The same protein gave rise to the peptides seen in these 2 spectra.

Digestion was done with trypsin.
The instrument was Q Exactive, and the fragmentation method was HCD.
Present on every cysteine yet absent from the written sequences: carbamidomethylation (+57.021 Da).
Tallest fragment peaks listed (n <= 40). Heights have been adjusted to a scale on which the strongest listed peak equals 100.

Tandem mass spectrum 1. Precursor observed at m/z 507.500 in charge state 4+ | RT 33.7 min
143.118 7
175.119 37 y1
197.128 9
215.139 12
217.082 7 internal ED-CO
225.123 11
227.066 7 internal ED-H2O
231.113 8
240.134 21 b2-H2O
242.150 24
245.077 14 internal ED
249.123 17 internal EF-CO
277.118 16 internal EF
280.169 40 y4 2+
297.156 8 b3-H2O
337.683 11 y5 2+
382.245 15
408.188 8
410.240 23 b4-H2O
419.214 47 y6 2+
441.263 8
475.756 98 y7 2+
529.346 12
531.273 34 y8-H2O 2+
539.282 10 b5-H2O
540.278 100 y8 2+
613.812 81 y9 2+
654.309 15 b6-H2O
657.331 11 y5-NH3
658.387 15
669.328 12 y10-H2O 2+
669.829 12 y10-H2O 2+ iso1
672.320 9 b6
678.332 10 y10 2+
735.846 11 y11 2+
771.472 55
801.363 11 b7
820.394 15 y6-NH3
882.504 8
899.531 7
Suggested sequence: EKGLEDEFELYDRVER (very strong)

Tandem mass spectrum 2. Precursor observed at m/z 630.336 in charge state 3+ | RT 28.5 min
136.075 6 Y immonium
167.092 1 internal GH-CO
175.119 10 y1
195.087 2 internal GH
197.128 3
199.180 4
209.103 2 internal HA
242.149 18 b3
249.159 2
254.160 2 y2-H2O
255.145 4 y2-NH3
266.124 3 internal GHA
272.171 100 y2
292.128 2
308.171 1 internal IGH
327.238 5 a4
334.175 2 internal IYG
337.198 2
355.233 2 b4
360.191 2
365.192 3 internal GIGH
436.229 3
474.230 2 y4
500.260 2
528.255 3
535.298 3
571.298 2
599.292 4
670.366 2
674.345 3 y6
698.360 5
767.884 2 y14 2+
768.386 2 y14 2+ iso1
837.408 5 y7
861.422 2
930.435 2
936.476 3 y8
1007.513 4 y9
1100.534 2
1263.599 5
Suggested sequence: AGLIYGIGHAVYSISDPR (very strong)

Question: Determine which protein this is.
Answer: Citrate synthase (Cthe_3027, A3DJU4, Acetivibrio thermocellus).

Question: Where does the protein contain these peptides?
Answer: AGLIYGIGHAVYSISDPR (325-342), EKGLEDEFELYDRVER (356-371).

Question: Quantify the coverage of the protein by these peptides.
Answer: 34 of 456 residues, which is 7%.